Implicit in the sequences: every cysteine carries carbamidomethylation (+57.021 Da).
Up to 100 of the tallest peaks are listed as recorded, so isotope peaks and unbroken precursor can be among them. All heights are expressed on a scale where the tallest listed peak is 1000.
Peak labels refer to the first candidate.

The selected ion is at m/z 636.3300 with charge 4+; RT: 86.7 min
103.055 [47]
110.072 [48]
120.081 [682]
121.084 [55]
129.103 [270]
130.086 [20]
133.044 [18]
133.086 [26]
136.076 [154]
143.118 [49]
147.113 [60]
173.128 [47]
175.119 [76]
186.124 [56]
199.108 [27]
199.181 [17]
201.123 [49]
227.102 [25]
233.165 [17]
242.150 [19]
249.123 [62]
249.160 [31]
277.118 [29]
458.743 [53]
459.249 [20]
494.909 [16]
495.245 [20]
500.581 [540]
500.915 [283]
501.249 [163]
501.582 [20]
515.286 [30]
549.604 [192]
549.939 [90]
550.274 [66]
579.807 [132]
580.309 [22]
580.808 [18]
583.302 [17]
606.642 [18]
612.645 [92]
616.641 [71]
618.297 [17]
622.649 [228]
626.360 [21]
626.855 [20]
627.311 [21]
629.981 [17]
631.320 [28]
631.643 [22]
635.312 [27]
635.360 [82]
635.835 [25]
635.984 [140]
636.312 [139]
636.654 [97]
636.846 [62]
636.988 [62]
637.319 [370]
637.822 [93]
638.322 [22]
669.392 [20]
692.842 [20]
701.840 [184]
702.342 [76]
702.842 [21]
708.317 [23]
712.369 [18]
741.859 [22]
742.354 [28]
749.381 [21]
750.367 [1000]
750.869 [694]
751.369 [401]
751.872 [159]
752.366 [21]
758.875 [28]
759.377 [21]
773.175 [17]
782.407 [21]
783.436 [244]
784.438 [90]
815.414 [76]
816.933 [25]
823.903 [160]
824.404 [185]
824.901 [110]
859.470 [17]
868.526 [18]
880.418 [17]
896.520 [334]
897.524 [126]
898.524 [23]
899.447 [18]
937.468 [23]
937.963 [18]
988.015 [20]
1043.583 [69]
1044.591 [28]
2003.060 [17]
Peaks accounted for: 120.081 immonium F | 121.084 immonium F 13C | 133.044 immonium C(cam) | 175.119 y1 | 199.108 internal-PE-CO | 227.102 internal-PE | 242.150 internal-LQ | 458.743 y7++ | 500.581 y12+++ | 500.915 y12+++ 13C | 501.249 y12+++ 13C2 | 501.582 y12+++ 13C3 | 515.286 y8++ | 549.604 y13+++ | 549.939 y13+++ 13C | 550.274 y13+++ 13C2 | 579.807 y9++ | 580.309 y9++ 13C | 580.808 y9++ 13C2 | 669.392 b6 | 692.842 y11-H2O++ | 701.840 y11++ | 702.342 y11++ 13C | 702.842 y11++ 13C2 | 741.859 y12-NH3++ | 742.354 y12-NH3++ 13C | 750.367 y12++ | 750.869 y12++ 13C | 751.369 y12++ 13C2 | 751.872 y12++ 13C3 | 783.436 b8 | 784.438 b8 13C | 823.903 y13++ | 824.404 y13++ 13C | 824.901 y13++ 13C2 | 868.526 a9 | 896.520 b9 | 897.524 b9 13C | 898.524 b9 13C2 | 899.447 y7-NH3 | 937.468 y16++ | 937.963 y16++ 13C | 1043.583 b10 | 1044.591 b10 13C
Proposed peptide: KLQDLAGGIFPEDEIPEKACRR, probability 90%
Modifications: only the fixed ones
Calculated mass: 2541.3010 Da
Intensity explained: 68%
Bond coverage: 9 of 21
Protein match: Ribosomal RNA processing protein 1 homolog A (RRP1, P56182)
Residues: 330-351
Organism: Homo sapiens
Measured neutral mass: 2541.291 Da

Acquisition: The sample is from Homo sapiens. Conditions of this sample: strain: K562; material: nuclear fraction; extract: total protein; method: nanoLC-MS/MS Q Exactive Plus, data-dependent; fraction: unfractionated. Proteolytic enzyme: trypsin. The experiment used HCD for fragmentation.